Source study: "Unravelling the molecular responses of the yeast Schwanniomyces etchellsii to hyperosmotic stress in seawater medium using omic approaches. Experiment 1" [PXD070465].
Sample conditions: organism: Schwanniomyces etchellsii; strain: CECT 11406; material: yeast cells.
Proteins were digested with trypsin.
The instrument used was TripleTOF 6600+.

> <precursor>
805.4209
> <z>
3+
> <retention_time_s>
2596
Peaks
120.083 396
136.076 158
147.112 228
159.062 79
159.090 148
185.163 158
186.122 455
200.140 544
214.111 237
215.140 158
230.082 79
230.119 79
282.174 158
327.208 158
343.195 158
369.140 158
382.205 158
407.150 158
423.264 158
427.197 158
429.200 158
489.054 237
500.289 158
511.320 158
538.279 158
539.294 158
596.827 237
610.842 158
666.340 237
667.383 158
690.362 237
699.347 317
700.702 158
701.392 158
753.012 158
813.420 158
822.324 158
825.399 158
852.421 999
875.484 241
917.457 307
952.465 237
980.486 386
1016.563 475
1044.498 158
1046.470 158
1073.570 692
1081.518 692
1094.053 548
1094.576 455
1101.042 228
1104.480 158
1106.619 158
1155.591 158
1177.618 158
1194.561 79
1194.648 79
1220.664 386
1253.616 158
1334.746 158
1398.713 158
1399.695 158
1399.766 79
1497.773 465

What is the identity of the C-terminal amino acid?
K, that is, lysine.

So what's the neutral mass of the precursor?
A neutral mass of 2413.241 Da follows from (m/z − 1.00728) × 3.

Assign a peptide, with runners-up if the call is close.
NIDNPLHIVGFLTQWQDYLK (99%)

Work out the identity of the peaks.
y1 = 147.11; y3 = 423.26; y4 = 538.28; y5 = 666.34; y6 = 852.42; y7 = 980.49; y8 = 1081.52; y11 = 1398.71; y12 = 1497.77; y18++ = 1094.05; b9 = 1016.56; b10 = 1073.57; b11 = 1220.66; a2 = 200.14; int(LT) = 215.14; int(LTQ) = 343.20; immonium F = 120.08; immonium Y = 136.08; immonium W = 159.09

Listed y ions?
y1, y3, y4, y5, y6, y7, y8, y11, y12 and y18.

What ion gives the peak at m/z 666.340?
The peak at m/z 666.340 comes from y5, that is, the last 5 residues (QDYLK), charge 1+.

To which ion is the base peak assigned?
At m/z 852.421 the ion is y6, which denotes the last 6 residues (WQDYLK), charge 1+.